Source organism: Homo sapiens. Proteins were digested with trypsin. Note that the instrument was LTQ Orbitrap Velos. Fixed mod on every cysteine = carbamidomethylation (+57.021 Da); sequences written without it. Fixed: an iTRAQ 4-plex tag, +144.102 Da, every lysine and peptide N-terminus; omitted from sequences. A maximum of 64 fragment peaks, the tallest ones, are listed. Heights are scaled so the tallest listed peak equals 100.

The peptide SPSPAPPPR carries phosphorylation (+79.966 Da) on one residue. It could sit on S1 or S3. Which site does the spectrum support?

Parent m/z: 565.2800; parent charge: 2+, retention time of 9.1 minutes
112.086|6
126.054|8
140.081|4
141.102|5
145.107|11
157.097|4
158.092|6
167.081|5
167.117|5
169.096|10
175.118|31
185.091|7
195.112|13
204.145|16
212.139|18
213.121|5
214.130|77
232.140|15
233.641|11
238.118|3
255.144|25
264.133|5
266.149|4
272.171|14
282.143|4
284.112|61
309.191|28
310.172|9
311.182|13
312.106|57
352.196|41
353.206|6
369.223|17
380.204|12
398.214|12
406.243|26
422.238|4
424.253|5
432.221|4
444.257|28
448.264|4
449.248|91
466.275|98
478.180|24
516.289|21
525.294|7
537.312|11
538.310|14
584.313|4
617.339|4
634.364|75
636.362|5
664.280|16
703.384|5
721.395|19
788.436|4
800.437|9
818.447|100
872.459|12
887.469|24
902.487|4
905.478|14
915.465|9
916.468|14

Looking at b(1) at 312.106, y(7) at 721.395 and y(8) at 818.447, the match is with S1, not with S3. Site: S1. Peptide: S[+79.9663]PSPAPPPR.

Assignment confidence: very high
Matched peaks: [(112.086, "imm. R-NH3"), (141.102, "internal PA-CO"), (145.107, "tag ion"), (157.097, "internal PS-CO"), (158.092, "y(1)-NH3"), (167.081, "internal PS-H2O"), (167.117, "internal PP-CO"), (169.096, "internal PA"), (175.118, "y(1)"), (185.091, "internal PS"), (195.112, "internal PP"), (233.641, "y(4) 2+"), (255.144, "y(2)-NH3"), (264.133, "internal PSP-H2O"), (266.149, "internal PAP"), (272.171, "y(2)"), (282.143, "internal PSP"), (284.112, "a(1)"), (311.182, "b(2)-H3PO4"), (312.106, "b(1)"), (352.196, "y(3)-NH3"), (353.206, "y(3)-NH3 isotope"), (369.223, "y(3)"), (398.214, "b(3)-H3PO4"), (448.264, "y(4)-H2O"), (449.248, "y(4)-NH3"), (466.275, "y(4)"), (478.180, "b(3)-H2O"), (516.289, "parent-H3PO4 2+"), (537.312, "y(5)"), (617.339, "y(6)-NH3"), (634.364, "y(6)"), (664.280, "b(5)"), (703.384, "y(7)-H2O"), (721.395, "y(7)"), (800.437, "y(8)-H2O"), (818.447, "y(8)")]